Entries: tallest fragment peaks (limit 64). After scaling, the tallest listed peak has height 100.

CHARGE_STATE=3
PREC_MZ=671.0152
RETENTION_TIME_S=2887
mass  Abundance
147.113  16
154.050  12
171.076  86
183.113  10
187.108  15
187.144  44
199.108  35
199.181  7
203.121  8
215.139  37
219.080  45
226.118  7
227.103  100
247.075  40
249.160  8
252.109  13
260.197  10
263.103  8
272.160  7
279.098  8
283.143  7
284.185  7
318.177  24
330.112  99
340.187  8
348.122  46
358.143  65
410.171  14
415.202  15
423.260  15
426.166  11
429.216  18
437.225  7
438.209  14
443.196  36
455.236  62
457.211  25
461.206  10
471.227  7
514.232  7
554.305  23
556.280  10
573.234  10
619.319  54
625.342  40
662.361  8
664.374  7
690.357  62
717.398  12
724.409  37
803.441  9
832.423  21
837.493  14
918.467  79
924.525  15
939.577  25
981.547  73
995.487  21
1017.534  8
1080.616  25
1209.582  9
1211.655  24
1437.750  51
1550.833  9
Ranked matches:
- N[+0.9840]MTIIPEMVGSIVAVHNGK 98%
Mods: deamidation on N1
Matched intensity: 65%
Cleavages seen: 15 of 18
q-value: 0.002
From protein: 40S ribosomal protein S19 (PF3D7_1317800, C0H5C2)
Protein positions: 82-100
Taxon: Plasmodium falciparum
Neutral mass: 2010.024 Da
Residues the ladder does not order: N1-M2, P6-E7, N17-G18
Annotation: 147.113: y1; 318.177: y3; 455.236: y4; 554.305: y5; 625.342: y6; 724.409: y7; 837.493: y8; 924.525: y9; 981.547: y10; 1080.616: y11; 1211.655: y12; 1437.750: y14; 1550.833: y15; 247.075: b2; 348.122: b3; 461.206: b4; 187.108: y2-NH3; 437.225: y4-H2O; 438.209: y4-NH3; 330.112: b3-H2O; 443.196: b4-H2O; 556.280: b5-H2O; 219.080: a2; 187.144: int TI-CO; 199.108: int PE-CO; 215.139: int TI; 227.103: int PE; 252.109: int HN; 340.187: int IPE; 358.143: int PEM; 457.211: int PEMV; 471.227: int IPEM; 514.232: int PEMVG

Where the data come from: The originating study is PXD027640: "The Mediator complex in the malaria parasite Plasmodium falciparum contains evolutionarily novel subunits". Sample from Plasmodium falciparum 3D7. Sample details: strain: 3D7; genotype: PfMed31 HA-tagged; treatment: bait: PfMed31-HA. The protease here was trypsin. Which instrument? Q Exactive.